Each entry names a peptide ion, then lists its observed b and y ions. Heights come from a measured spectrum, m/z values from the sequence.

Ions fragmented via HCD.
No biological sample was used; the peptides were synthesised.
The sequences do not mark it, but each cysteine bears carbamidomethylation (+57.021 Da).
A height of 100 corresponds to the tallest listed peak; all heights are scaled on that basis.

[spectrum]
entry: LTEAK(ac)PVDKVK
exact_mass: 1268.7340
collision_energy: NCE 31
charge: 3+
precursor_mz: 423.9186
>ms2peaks
    685.424   100 = y6
    926.567   12 = y8
    374.276   11 = y3
    489.303   11 = y4
    147.113   10 = y1
    855.530   10 = y7
    428.269   9 = y7++
    215.139   8 = b2
    588.372   6 = y5
    246.181   5 = y2
    343.216   5 = y6++
    463.787   5 = y8++
    578.832   4 = y10++
    344.182   1 = b3

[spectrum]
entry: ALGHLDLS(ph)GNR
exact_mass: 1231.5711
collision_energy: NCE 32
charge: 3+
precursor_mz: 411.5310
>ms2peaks
    175.119   100 = y1
    346.183   90 = y3
    185.128   46 = b2
    607.320   45 = b6
    289.162   29 = y2
    379.209   29 = b4
    513.182   14 = y4
    854.377   14 = y7
    492.293   9 = b5
    242.150   8 = b3

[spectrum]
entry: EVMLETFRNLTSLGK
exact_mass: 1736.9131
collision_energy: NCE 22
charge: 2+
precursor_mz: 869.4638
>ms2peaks
    204.134   100 = y2
    1534.793   77 = b13
    404.250   60 = y4
    755.408   55 = y13++
    317.218   46 = y3
    804.943   41 = y14++
    1421.709   41 = b12
    505.298   39 = y5
    1591.815   36 = b14
    1334.677   33 = b11
    1233.630   31 = b10
    147.113   29 = y1
    1006.503   29 = b8
    1136.642   27 = y10
    473.243   22 = b4
    1265.685   21 = y11
    689.888   20 = y12++
    360.159   18 = b3
    602.285   18 = b5
    667.842   18 = b11++
    703.333   18 = b6
    229.118   16 = b2
    711.358   14 = b12++
    796.411   13 = b14++
    1378.769   13 = y12